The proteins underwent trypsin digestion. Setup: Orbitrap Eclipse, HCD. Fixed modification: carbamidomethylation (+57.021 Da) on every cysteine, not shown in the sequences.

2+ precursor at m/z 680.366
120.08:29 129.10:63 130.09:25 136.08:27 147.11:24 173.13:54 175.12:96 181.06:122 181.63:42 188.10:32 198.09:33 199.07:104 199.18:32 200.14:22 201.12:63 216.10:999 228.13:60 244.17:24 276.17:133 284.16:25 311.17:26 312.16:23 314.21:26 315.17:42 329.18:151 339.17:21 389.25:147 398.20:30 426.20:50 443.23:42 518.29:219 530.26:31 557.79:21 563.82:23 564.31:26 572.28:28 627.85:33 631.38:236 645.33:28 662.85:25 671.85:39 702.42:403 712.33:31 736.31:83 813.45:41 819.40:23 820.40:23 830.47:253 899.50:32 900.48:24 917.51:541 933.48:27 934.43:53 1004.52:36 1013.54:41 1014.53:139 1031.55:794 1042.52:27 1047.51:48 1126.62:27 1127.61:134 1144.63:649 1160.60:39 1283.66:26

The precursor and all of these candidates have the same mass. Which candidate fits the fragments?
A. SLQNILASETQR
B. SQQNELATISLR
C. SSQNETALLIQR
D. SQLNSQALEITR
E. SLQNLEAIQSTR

Choice D (SQLNSQALEITR). b and y ions matched to peaks: 6 for A, 3 for B, 1 for C, 14 for D and 7 for E.

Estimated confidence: near certain
Fragment annotation: y1 175.12; a2 188.10; b2-H2O 198.09; b2-NH3 199.07; LN-CO internal 200.14; b2 216.10; LN internal 228.13; y2 276.17; b3-H2O 311.17; b3-NH3 312.16; LNS internal 315.17; b3 329.18; y3 389.25; b4-NH3 426.20; b4 443.23; y4 518.29; b5 530.26; y10-H2O++ 563.82; y10-NH3++ 564.31; y11-H2O++ 627.85; y5 631.38; prec-NH3++ 671.85; y6 702.42; b7-NH3 712.33; y7-NH3 813.45; y7 830.47; y8-H2O 899.50; y8-NH3 900.48; y8 917.51; y9-H2O 1013.54; y9-NH3 1014.53; y9 1031.55; y10-H2O 1126.62; y10-NH3 1127.61; y10 1144.63